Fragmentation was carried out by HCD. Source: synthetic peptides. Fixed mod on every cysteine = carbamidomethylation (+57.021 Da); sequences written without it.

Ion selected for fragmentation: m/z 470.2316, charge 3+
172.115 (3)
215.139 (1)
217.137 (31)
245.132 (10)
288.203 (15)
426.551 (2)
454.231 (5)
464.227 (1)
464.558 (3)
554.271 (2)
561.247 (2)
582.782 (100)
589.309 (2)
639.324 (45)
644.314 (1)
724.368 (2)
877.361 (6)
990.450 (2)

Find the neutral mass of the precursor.
Taking the proton mass 1.00728 off the m/z and then multiplying by 3 gives 1407.673 Da.

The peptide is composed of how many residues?
Its length is 11 residues.

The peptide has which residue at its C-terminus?
It is arginine (R).

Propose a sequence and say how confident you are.
MLGCRTTWDLR, 99%

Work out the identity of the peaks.
288.203 y2 | 589.309 y4 | 554.271 y8^2 | 582.782 y9^2 | 639.324 y10^2 | 426.551 y10^3 | 245.132 b2 | 561.247 b9^2 | 217.137 a2 | 464.227 prec-18^3 | 464.558 prec-17^3